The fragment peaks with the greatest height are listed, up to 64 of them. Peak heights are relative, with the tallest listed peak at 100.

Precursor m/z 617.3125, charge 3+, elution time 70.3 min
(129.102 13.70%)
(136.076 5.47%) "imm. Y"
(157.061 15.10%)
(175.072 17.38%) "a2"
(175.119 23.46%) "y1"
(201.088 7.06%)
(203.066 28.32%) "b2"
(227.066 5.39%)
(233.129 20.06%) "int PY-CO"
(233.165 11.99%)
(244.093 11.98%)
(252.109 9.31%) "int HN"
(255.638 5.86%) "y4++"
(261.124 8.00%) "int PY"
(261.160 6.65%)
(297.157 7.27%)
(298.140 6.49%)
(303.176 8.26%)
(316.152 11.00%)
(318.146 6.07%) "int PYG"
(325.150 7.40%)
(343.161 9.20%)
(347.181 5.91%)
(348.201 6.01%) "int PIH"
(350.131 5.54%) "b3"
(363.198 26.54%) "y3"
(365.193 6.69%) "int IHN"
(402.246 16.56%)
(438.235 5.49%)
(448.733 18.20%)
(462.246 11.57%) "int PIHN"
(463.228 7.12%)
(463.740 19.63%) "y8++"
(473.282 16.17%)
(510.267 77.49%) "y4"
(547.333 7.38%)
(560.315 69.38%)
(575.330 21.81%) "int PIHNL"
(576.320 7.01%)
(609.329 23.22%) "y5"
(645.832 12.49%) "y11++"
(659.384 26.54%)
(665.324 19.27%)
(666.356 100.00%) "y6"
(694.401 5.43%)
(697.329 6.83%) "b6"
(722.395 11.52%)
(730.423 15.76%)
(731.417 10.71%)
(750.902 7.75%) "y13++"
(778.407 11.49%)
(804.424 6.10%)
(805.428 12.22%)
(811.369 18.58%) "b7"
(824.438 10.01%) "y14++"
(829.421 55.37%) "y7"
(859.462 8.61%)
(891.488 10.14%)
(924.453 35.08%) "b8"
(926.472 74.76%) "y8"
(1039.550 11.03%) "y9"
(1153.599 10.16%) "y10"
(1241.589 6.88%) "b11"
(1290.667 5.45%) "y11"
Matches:
  SDFPIHNLPYGVFSTR (confidence 0.99)
Modified residues: none
Formula: C86H124N22O24
Theoretical neutral mass: 1848.9159 Da
Precursor mass error: -0.1 ppm
Intensity explained: 62%
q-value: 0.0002
Protein: Fumarylacetoacetase (FAH, A5PKH3)
Organism: Bos taurus
Termini: one end was not made by the enzyme

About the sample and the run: The material is from Bos taurus. The sample: strain: German Holstein; material: kidney cortex and medulla; medium: total mixed ration, 15% crude protein. Protease for the digest: trypsin. The mass spectrometer was Q Exactive HF.